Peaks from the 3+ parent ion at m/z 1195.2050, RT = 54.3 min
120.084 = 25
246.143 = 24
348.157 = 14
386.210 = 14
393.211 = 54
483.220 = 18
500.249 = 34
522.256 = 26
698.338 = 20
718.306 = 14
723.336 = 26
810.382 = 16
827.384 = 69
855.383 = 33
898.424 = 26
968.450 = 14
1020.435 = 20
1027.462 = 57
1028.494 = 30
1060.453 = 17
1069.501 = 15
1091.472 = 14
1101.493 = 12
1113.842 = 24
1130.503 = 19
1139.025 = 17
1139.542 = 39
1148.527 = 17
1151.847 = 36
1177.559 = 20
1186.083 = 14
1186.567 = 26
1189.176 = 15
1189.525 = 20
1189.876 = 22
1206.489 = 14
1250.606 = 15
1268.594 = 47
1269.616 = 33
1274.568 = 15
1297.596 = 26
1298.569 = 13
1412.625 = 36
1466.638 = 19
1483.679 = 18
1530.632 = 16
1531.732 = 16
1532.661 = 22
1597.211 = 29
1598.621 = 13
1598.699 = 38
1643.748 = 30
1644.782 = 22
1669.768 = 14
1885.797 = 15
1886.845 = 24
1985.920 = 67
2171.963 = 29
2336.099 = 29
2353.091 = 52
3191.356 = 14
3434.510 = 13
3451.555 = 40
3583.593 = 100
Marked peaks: 246.143 y2 +LN, 393.211 y3 +F, 522.256 y4 +E, 855.383 y7 +DFA, 968.450 y8 +I, 1069.501 y9 +T, 1297.596 y12 +GNG, 1412.625 y13 +D, 1483.679 y14 +A, 1598.699 y15 +D, 386.210 b4, 500.249 b5 +N, 698.338 b7 +PT, 827.384 b8 +E, 898.424 b9 +A, 1027.462 b10 +E, 1268.594 b12 +LQ, 1643.748 b15 +DM[+15.9949]I, 1886.845 b17 +NE, 1985.920 b18 +V, 2171.963 b20 +DA, 3191.356 b30, 3451.555 b32 +FL, 723.336 y6-NH3, 1466.638 y14-NH3, 483.220 b5-NH3, 1250.606 b12-H2O, 3434.510 b32-NH3, 1189.176 parent-H2O³⁺, 1189.525 parent-NH3³⁺, 3583.593 parent
Top hit: SLGQNPTEAELQDM[+15.9949]INEVDADGNGTIDFAEFLN
Confidence: near certain
Mods: oxidation on M14
Chemical formula: C151H231N39O60S
Theoretical neutral mass: 3582.5944 Da
Matched intensity: 58%
Backbone bonds with an ion: 20 of 32
Precursor neutral mass: 3582.593 Da
Cleavage: one end was not made by the enzyme
Stretches of unproven order: S1-Q4, P6-T7, L11-Q12, D13-I15, N16-E17, G22-G24, D27-A29

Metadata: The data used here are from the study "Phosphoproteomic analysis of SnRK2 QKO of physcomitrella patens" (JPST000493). The sample: organism: Physcomitrella patens. Protease used: trypsin. Acquired on TripleTOF 5600.